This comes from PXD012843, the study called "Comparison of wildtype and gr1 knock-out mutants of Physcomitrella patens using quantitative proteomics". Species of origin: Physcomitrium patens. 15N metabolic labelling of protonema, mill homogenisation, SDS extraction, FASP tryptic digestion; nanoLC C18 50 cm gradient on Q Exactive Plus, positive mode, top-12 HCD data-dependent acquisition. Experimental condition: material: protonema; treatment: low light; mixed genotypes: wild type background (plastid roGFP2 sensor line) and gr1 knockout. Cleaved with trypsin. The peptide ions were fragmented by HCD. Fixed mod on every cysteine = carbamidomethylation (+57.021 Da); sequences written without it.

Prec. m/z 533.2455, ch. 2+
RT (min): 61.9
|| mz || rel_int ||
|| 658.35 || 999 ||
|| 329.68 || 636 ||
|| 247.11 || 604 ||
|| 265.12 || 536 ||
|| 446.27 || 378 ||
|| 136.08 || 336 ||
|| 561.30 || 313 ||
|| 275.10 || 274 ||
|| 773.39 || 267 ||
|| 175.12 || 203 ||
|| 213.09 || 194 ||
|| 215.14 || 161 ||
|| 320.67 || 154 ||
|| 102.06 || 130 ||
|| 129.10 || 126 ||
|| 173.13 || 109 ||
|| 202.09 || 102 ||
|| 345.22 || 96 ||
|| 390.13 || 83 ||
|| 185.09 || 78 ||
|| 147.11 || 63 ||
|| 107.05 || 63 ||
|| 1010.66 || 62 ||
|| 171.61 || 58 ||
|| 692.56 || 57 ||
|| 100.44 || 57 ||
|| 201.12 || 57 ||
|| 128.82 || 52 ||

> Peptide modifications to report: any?
No modification to report.

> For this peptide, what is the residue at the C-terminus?
R (arginine).

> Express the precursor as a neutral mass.
With 1.00728 as the proton mass, (m/z − 1.00728) × 2 = 1064.476 Da.

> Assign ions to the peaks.
y1 +R: 175.12
y3 +AV: 345.22
y4 +T: 446.27
y5 +D: 561.30
y6 +P: 658.35
y6 2+: 329.68
y6-H2O 2+: 320.67
b2-H2O: 275.10
b3-H2O: 390.13
a1: 102.06
a2: 265.12
int(DP-CO): 185.09
int(DP): 213.09
Y immonium: 136.08

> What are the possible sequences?
EYDPDTAVR 0.99

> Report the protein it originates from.
Ribosomal protein (LOC112275565, A0A2K1IIF1), residues 136 to 144; number of other genes with the same peptide: 1.

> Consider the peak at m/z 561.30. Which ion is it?
m/z 561.30 is y5: the last 5 residues (DTAVR), charge 1+.

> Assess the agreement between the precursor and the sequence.
m/z calculated: 533.2460. Resulting error: -0.9 ppm.

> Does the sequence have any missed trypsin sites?
No site was missed.